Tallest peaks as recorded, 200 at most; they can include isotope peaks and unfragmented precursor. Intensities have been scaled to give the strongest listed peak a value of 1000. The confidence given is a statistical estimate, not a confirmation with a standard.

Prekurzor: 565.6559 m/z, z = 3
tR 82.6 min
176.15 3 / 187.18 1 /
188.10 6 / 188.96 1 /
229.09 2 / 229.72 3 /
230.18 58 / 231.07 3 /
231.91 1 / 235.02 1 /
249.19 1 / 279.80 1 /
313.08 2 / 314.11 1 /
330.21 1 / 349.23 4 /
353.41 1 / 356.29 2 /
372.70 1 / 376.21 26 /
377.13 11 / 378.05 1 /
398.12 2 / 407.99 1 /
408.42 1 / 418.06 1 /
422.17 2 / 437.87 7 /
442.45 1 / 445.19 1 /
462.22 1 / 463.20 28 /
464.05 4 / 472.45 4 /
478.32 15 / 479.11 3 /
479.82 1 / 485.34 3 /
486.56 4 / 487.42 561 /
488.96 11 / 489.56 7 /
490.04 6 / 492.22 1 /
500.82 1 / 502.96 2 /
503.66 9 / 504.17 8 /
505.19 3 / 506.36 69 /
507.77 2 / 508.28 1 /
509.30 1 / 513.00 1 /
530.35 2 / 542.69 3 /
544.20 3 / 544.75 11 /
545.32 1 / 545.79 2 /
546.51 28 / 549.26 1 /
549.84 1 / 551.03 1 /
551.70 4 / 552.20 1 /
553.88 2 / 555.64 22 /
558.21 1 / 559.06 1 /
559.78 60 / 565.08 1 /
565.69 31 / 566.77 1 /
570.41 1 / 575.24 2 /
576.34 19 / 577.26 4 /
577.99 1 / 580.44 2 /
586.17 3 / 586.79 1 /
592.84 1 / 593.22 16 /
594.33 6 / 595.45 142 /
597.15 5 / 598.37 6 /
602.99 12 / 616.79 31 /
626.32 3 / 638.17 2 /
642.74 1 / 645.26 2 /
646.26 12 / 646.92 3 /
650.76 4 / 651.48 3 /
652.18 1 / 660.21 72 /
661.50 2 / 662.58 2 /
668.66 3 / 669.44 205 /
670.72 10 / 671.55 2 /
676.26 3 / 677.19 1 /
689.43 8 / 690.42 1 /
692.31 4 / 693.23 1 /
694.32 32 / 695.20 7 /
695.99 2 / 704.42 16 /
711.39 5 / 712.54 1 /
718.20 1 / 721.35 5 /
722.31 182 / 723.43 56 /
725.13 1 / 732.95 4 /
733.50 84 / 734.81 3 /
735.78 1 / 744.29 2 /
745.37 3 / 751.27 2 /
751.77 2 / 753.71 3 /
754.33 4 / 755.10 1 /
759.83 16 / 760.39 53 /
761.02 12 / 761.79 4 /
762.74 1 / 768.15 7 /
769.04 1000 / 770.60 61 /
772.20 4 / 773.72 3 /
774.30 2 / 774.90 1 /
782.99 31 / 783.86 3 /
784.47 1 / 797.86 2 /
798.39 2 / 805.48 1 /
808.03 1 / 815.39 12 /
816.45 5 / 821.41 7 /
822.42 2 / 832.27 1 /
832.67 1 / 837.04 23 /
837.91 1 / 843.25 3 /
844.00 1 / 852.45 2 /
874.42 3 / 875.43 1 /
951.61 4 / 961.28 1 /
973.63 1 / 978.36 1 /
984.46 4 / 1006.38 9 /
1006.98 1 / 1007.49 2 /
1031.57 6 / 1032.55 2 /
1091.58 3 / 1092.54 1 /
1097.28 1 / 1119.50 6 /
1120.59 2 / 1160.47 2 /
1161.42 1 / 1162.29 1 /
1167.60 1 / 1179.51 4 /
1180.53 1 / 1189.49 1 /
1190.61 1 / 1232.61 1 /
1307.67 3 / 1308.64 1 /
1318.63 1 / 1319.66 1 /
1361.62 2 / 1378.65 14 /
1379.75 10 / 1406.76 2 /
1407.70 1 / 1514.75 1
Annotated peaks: nothing assigned
Best match: no reliable match
Observed mass: 1693.946 Da

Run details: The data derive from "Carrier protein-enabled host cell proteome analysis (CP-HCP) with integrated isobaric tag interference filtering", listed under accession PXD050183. Origin (species): Escherichia coli. Sample details: strain: DH5-alpha; material: cell lysate digest; medium: LB broth. Digestion protease: trypsin. Acquired on Orbitrap Fusion with CID. MS2 resolution: low (0.5 m/z tolerance).